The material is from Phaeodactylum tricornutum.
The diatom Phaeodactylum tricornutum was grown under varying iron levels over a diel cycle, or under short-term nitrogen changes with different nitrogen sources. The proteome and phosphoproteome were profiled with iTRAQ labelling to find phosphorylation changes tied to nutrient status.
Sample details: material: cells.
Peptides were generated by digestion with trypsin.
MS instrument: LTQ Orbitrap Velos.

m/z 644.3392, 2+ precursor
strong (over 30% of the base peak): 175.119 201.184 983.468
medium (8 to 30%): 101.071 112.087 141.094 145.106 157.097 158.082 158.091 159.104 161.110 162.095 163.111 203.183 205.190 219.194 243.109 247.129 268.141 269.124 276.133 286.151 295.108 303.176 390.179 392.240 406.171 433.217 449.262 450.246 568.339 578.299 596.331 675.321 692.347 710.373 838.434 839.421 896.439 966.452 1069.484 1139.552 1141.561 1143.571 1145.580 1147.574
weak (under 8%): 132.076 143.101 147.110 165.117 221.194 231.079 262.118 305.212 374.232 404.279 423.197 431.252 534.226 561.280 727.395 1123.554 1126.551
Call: [iTRAQ8plex]-SGFNQFQR
Posterior probability: 99%
Not ruled out: nothing close
Modifications: an iTRAQ 8-plex tag on the N-terminus
Formula: C50[13C]7H86N17[15N]O16
Intensity explained: 36%
Bonds covered: 7 of 7
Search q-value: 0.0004
Protein match: Cytochrome b5 heme-binding domain-containing protein (PTTT1_LOCUS47413, A0A8J9TLS5)
Observed mass: 1286.664 Da
Order taken from the database: none
Annotated peaks: 175.119 = y1, 896.439 = y7, 710.373 = b4, 838.434 = b5, 449.262 = b2, 101.071 = Q immonium, 392.240 = b1, 286.151 = y2-NH3, 596.331 = b3, 692.347 = y5, 158.091 = y1-NH3, 433.217 = y3-NH3, 112.087 = R-NH3 immonium, 303.176 = y2, 450.246 = y3, 675.321 = y5-NH3, 568.339 = a3, 839.421 = y6, 578.299 = y4, 390.179 = FNQ internal, 305.212 = intact tag, 431.252 = b2-H2O, 561.280 = y4-NH3